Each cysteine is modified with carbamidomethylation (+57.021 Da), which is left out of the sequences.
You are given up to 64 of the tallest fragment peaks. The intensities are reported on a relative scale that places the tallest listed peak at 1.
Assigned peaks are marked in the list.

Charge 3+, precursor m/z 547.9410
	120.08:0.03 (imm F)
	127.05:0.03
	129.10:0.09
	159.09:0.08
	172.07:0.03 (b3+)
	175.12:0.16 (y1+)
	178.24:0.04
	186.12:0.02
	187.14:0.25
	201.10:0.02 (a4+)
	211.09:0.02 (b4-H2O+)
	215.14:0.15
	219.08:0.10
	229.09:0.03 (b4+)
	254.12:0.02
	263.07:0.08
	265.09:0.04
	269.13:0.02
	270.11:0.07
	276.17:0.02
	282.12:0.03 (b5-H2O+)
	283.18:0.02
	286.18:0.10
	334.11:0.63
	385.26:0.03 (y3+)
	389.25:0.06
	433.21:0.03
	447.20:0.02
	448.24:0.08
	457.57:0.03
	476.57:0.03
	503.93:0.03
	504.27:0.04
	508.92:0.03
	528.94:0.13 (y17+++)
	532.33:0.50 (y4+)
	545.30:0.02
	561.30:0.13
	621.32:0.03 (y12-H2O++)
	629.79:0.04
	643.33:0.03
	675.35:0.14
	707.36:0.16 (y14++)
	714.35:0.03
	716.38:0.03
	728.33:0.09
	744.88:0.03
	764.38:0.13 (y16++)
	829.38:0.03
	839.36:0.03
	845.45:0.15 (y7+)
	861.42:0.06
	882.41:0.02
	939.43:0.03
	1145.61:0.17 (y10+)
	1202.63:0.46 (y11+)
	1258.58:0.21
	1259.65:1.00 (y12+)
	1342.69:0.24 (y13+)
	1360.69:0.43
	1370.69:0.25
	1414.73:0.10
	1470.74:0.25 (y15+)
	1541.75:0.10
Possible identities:
#1 GGGGAT[Dehydrated]GGGSRPTDFPLR 65%
#2 GGGGATGGGS[Dehydrated]RPTDFPLR 10%
#3 something else 25%
The doubt is over which residue is modified.

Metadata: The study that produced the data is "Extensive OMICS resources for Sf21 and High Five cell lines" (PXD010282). Species in the dataset: Spodoptera frugiperda and Trichoplusia ni. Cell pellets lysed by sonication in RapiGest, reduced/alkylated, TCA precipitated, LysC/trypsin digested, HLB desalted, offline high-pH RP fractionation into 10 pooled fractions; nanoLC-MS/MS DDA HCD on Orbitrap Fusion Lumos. Recorded for this sample: strain: High Five; material: cells; extract: tryptic peptides, high pH reversed-phase prefractionated; method: MaxQuant Andromeda peak list, HCD FTMS. Protease for the digest: trypsin. Fragment m/z values are singly charged equivalents where a charge could be assigned, and as recorded otherwise.